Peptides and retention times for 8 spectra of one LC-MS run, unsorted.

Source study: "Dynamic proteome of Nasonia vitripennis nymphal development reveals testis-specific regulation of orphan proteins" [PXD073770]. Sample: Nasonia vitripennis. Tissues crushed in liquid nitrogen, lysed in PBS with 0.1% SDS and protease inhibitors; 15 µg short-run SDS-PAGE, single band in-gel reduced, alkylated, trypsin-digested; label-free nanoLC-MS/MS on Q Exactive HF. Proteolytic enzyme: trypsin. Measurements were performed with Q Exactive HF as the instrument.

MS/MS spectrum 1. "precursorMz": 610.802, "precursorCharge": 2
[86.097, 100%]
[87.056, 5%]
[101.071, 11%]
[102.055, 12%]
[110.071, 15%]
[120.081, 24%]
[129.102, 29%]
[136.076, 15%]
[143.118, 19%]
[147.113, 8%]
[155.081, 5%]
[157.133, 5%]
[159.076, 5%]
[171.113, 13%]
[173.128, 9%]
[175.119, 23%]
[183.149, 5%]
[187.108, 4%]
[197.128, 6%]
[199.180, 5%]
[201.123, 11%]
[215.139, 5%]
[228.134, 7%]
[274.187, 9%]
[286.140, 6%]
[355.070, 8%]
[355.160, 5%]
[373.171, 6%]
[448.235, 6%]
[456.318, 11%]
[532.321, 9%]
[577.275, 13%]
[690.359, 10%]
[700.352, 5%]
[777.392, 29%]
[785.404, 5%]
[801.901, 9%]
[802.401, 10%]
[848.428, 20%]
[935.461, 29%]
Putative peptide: GDISASIEC[Carbamidomethyl]LR (confidence 99%)
Fragment annotation: y1 175.12; y3 448.24; y4 577.28; y5 690.36; y6 777.39; y7 848.43; y8 935.46; b3 286.14; b4 373.17; b4-H2O 355.16; int(SA) 159.08; int(IS-CO) 173.13; int(IS) 201.12; Imm-L/I 86.10; Imm-E 102.06
RT (min): 55.1

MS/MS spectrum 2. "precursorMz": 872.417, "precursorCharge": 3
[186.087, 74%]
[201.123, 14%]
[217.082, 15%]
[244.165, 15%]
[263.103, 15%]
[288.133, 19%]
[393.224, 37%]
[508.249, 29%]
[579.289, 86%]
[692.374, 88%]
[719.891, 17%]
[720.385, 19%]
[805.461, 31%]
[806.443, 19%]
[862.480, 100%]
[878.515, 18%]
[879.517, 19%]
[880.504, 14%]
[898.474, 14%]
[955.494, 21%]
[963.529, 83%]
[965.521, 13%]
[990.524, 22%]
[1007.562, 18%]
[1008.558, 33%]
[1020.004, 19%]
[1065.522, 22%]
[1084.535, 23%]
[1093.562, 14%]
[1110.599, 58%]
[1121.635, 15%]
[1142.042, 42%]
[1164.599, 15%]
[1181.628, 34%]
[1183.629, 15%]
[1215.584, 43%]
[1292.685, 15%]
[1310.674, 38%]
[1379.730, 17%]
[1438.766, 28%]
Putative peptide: ANFDEEDEQVKEAFTGLIADFAR (confidence 99%)
Fragment annotation: y3 393.22; y4 508.25; y5 579.29; y6 692.37; y7 805.46; y8 862.48; y9 963.53; y10 1110.60; y11 1181.63; y12 1310.67; y13 1438.77; y13^2 719.89; y17^2 955.49; y18^2 1020.00; y19^2 1084.54; y20^2 1142.04; y21^2 1215.58; b2 186.09; y10-NH3 1093.56; y11-NH3 1164.60; y12-H2O 1292.69; int(FD) 263.10
RT (min): 88.2

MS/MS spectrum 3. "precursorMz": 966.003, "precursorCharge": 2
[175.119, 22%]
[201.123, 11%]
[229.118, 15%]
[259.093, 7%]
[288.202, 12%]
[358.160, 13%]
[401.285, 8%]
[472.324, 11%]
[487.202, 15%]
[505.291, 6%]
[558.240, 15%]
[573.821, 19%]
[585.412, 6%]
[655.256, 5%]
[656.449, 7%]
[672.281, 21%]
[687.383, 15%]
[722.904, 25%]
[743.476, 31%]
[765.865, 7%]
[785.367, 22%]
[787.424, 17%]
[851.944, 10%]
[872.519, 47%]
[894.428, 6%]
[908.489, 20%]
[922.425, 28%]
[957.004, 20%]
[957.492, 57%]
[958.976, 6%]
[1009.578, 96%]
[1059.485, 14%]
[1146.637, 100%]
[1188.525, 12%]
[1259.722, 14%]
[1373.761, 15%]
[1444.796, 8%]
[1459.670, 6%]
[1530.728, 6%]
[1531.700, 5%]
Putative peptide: DLEEANIHHESALAILR (confidence 99%)
Fragment annotation: y1 175.12; y2 288.20; y3 401.29; y4 472.32; y5 585.41; y6 656.45; y7 743.48; y8 872.52; y9 1009.58; y9^2 505.29; y10 1146.64; y10^2 573.82; y11 1259.72; y12 1373.76; y12^2 687.38; y13 1444.80; y13^2 722.90; y14^2 787.42; y15^2 851.94; y16^2 908.49; b2 229.12; b3 358.16; b4 487.20; b5 558.24; b6 672.28; b7 785.37; b8 922.43; b9 1059.49; b10 1188.53; b13 1459.67; b14 1530.73; b14^2 765.87; b6-NH3 655.26; a2 201.12; a8 894.43; precursor-H2O^2 957.00; precursor-NH3^2 957.49; int(EE) 259.09
RT (min): 55.8

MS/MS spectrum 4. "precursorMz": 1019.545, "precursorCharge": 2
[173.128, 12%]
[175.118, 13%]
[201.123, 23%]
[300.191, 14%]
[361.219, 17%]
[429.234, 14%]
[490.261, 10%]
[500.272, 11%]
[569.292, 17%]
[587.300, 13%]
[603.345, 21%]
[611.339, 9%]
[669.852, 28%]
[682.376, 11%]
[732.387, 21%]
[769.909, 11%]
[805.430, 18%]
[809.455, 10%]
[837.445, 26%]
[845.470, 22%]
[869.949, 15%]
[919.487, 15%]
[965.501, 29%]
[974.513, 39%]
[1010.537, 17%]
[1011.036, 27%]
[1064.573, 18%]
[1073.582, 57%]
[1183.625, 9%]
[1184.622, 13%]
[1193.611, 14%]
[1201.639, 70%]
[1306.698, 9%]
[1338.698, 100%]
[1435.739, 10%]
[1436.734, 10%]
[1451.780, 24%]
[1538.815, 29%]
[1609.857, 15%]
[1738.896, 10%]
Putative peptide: SLVEASLHQVEIEIESVR (confidence 99%)
Fragment annotation: y1 175.12; y3 361.22; y4 490.26; y5 603.35; y6 732.39; y7 845.47; y8 974.51; y9 1073.58; y10 1201.64; y11 1338.70; y11^2 669.85; y12 1451.78; y13 1538.82; y13^2 769.91; y14 1609.86; y14^2 805.43; y15 1738.90; y15^2 869.95; y16^2 919.49; b2 201.12; b3 300.19; b4 429.23; b5 500.27; b6 587.30; b8 837.45; b9 965.50; b10 1064.57; b11 1193.61; b12 1306.70; b13 1435.74; y10-H2O 1183.63; y10-NH3 1184.62; b6-H2O 569.29; b7-H2O 682.38; a2 173.13; a8 809.46; precursor-H2O^2 1010.54; precursor-NH3^2 1011.04; b13 isotope 1436.73
RT (min): 84.2

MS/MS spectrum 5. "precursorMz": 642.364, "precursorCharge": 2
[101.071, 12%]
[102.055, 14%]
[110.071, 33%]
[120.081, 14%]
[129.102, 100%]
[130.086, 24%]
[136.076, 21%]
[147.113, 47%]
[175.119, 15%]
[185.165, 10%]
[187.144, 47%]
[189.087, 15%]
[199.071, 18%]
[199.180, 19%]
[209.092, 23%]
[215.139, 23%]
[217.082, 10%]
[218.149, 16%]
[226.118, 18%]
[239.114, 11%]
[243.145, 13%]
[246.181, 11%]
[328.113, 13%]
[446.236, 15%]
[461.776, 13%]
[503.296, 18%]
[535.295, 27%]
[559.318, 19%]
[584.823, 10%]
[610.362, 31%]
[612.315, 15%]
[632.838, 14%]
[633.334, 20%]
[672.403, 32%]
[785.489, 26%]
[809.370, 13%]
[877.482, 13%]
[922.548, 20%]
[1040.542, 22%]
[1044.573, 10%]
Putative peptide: TIM[Oxidation]HLIINNAK (confidence 99%)
Fragment annotation: y1 147.11; y2 218.15; y4 446.24; y5 559.32; y6 672.40; y7 785.49; y8 922.55; y8^2 461.78; y9^2 535.30; b2 215.14; b5 612.32; y1-H2O 129.10; y1-NH3 130.09; y9-CH4SO^2 503.30; a2 187.14; precursor-CH4SO^2 610.36; Imm-H 110.07
RT (min): 32.9

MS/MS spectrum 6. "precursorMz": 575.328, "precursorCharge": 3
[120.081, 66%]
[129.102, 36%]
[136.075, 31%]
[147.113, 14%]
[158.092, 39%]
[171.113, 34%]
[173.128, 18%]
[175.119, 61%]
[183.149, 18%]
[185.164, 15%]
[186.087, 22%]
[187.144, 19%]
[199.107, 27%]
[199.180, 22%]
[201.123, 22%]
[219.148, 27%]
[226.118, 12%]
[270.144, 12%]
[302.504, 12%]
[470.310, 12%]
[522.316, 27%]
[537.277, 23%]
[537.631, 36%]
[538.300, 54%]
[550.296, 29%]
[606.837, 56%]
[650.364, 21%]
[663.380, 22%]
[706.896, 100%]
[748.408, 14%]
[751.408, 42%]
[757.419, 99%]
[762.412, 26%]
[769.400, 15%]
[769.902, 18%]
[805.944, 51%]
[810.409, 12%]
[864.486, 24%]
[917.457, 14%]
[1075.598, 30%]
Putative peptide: IPTSILTNPLDRLDR (confidence 99%)
Fragment annotation: y1 175.12; y9^2 550.30; y10^2 606.84; y11^2 663.38; y12^2 706.90; y13^2 757.42; y14^2 805.94; y14^3 537.63; y1-NH3 158.09; y13-H2O^2 748.41; a2 183.15
RT (min): 72.7

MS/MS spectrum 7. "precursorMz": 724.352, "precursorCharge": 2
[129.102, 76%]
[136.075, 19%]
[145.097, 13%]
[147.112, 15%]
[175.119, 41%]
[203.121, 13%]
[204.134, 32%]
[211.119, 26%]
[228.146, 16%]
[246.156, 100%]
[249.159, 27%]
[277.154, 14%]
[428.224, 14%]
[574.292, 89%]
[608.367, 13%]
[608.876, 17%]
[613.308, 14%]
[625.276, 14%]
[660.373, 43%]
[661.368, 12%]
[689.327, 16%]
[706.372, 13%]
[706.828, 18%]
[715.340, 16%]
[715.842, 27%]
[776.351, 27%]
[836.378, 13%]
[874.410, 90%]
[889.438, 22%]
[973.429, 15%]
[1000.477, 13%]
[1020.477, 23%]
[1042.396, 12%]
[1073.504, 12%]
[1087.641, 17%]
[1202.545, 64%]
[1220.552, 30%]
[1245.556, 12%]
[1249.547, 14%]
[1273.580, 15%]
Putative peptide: ARAEMLSDQAEAR (confidence 99%)
Fragment annotation: y1 175.12; y2 246.16; y5 574.29; y6 689.33; y7 776.35; y8 889.44; y9 1020.48; y11 1220.55; b2 228.15; b4 428.22; b8 874.41; b10 1073.50; b11 1202.55; b12 1273.58; b2-NH3 211.12; precursor-H2O^2 715.34; precursor-NH3^2 715.84
RT (min): 22.5

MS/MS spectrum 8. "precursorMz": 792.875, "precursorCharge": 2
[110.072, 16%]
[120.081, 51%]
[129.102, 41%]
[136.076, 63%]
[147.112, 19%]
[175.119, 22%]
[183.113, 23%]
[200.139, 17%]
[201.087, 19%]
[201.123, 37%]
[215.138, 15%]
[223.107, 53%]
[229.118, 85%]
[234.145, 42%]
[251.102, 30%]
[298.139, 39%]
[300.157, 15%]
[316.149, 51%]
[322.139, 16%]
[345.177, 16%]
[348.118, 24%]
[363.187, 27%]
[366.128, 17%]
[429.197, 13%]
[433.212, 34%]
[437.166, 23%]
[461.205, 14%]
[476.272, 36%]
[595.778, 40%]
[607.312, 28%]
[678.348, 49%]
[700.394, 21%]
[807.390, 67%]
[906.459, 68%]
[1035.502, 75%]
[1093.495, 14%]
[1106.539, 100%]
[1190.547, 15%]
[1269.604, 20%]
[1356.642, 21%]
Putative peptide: LDSYAEVEAMLESK (confidence 99%)
Fragment annotation: y1 147.11; y2 234.15; y3 363.19; y4 476.27; y5 607.31; y6 678.35; y7 807.39; y8 906.46; y9 1035.50; y10 1106.54; y11 1269.60; y12 1356.64; b2 229.12; b3 316.15; y1-H2O 129.10; y3-H2O 345.18; b3-H2O 298.14; b4-H2O 461.21; a2 201.12; int(AE) 201.09; int(SY-CO) 223.11; int(SY) 251.10; int(AEV) 300.16; int(SYA) 322.14; int(DSY-H2O) 348.12; int(DSY) 366.13; int(AEVE) 429.20; int(DSYA) 437.17; Imm-Y 136.08
RT (min): 81.0